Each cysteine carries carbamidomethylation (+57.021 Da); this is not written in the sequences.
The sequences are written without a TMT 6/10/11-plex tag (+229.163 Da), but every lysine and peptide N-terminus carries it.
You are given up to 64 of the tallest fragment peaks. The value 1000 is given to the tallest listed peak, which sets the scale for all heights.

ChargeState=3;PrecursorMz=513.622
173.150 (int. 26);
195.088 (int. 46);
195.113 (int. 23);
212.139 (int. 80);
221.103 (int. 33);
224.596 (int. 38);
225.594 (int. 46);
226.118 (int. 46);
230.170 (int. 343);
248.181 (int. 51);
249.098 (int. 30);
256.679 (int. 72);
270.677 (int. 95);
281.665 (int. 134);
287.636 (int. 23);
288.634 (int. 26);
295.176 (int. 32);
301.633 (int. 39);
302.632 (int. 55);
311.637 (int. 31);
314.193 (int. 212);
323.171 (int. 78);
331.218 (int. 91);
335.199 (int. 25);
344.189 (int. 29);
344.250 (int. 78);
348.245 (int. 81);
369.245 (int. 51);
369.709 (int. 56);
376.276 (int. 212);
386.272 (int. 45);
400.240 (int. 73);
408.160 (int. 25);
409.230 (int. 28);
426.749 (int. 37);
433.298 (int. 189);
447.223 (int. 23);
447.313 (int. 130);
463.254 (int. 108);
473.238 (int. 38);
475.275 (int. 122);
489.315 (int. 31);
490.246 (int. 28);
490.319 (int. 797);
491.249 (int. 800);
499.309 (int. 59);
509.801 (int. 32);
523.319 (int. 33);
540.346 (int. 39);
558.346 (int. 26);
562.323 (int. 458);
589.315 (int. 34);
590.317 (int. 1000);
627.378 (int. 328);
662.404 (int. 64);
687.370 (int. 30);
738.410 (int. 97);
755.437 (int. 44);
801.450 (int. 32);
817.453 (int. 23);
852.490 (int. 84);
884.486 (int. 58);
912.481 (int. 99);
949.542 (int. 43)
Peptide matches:
1. TCVPPQHGGK: 0.99
Mods: only the fixed ones | Bond coverage: 9 of 9 | Protein's organism: Rattus norvegicus | Neutral mass: 1537.844 Da
Marked peaks: 376.28: y1 | 433.30: y2 | 490.32: y3 | 627.38: y4 | 314.19: y4^2 | 755.44: y5 | 852.49: y6 | 426.75: y6^2 | 949.54: y7 | 475.28: y7^2 | 331.22: b1 | 491.25: b2 | 590.32: b3 | 687.37: b4 | 912.48: b6 | 738.41: y5-NH3 | 369.71: y5-NH3^2 | 473.24: b2-H2O | 463.25: a2 | 562.32: a3 | 884.49: a6 | 195.09: internal HG | 195.11: internal PP | 226.12: internal PQ | 323.17: internal PPQ | 230.17: whole tag

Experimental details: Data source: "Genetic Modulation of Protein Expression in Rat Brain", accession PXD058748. The origin of the sample is Rattus norvegicus. Sample conditions: material: whole brain. Cleavage enzyme: trypsin. Note that the data were acquired on Orbitrap Fusion with HCD fragmentation.